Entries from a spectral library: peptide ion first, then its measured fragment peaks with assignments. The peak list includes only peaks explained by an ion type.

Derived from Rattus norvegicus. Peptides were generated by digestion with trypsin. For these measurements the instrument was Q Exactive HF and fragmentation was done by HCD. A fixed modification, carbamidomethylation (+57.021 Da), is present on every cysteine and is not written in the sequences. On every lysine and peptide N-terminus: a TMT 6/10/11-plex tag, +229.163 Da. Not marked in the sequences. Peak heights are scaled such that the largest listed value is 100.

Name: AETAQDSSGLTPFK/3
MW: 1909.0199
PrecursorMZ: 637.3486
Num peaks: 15
101.071 13 immonium Q
102.056 13 immonium E
120.081 9 immonium F
230.171 32 intact tag
272.159 9 GLT internal
310.703 22 y3^2+
376.275 42 y1
523.344 17 y2
531.297 10 b3
602.339 22 b4
620.399 100 y3
721.447 18 y4
730.386 18 b5
845.409 19 b6
1076.499 18 b9
Confidence: high, 99%

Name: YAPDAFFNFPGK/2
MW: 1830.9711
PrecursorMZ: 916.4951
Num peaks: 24
120.081 16 immonium F
136.076 28 immonium Y
230.171 74 intact tag
365.238 16 a1
376.276 35 y1
393.234 53 b1
433.298 6 y2
436.277 18 a2
464.271 70 b2
530.351 100 y3
676.352 40 b4
747.389 13 b5
791.461 16 y5
866.466 5 a6
894.461 16 b6
907.490 5 precursor-H2O^2+
907.988 16 precursor-NH3^2+
938.533 12 y6
1041.525 7 b7
1085.595 8 y7
1155.570 16 b8
1302.638 15 b9
1368.717 26 y10
1439.757 10 y11
Confidence: high, 99%

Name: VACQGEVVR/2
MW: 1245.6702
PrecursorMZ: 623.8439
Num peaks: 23
101.071 9 immonium Q
102.055 8 immonium E
112.087 10 immonium R-NH3
158.092 14 y1-NH3
175.119 98 y1
199.143 6 VV internal
230.171 100 intact tag
257.161 18 y2-NH3
274.187 10 y2
301.244 27 a1
329.239 40 b1
373.254 18 y3
400.275 14 b2
559.325 12 y5
560.307 13 b3
614.838 15 precursor-H2O^2+
688.367 13 b4
745.388 10 b5
846.438 9 a6
847.415 15 y7
874.434 47 b6
918.449 55 y8
973.500 34 b7
Confidence: high, 99%